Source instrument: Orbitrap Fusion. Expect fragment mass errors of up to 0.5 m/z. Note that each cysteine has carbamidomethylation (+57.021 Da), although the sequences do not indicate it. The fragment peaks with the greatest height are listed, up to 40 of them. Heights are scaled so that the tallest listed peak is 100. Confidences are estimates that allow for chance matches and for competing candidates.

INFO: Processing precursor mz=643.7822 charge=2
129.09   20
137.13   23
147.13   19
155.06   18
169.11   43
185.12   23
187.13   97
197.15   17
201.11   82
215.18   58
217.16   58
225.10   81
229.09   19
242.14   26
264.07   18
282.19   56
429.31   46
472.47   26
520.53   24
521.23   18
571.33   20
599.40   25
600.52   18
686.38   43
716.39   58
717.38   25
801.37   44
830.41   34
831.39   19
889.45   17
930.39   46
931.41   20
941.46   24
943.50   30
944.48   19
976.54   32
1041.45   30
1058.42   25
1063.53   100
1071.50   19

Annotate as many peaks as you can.
y1 185.12, y2 282.19, y5 599.40, y6 686.38, y7 801.37, y8 930.39, y9 1058.42, b2 229.09, y9-NH3 1041.45, a2 201.11, y8 isotope 931.41

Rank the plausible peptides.
DIQEDSGMEPR[+10.0083] (confidence 99%)

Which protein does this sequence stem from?
CAAX prenyl protease 1 homolog (ZMPSTE24, O75844), residues 293 to 303.